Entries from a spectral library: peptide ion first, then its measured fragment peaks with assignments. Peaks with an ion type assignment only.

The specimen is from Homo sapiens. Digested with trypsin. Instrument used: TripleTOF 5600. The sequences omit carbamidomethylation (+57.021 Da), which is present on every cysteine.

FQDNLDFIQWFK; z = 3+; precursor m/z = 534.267
86.100 / 64 immonium L/I | 88.040 / 27 immonium D | 120.083 / 91 immonium F | 276.131 / 27 b2 |
294.186 / 27 y2 | 426.218 / 41 y6-NH3++ | 480.267 / 100 y3 | 504.251 / 27 int. DFIQ |
505.214 / 66 b4 | 590.300 / 36 a5 | 591.308 / 64 y4-NH3 | 608.321 / 85 y4 |
618.298 / 55 b5 | 716.304 / 27 b6-NH3 | 721.399 / 84 y5 | 733.326 / 48 b6
Estimated probability: 99%

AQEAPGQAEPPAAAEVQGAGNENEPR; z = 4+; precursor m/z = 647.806
84.044 / 19 immonium E-H2O | 183.076 / 18 b2-NH3 | 200.105 / 36 b2 | 272.172 / 54 y2 |
283.140 / 41 int. PGQ | 329.147 / 29 b3 | 400.188 / 39 b4 | 515.255 / 32 y4 |
536.245 / 18 y10++ | 537.270 / 69 int. PPAAAE | 554.263 / 23 b6 | 644.304 / 21 y5 |
682.309 / 46 b7 | 753.351 / 57 b8 | 805.393 / 21 y16++ | 815.373 / 85 y7 |
853.910 / 82 y17++ | 882.402 / 36 b9 | 886.417 / 22 y8 | 926.399 / 25 y9-NH3 |
943.440 / 100 y9 | 1054.454 / 20 y10-NH3 | 1071.487 / 40 y10 | 1170.556 / 24 y11
Estimated probability: 99%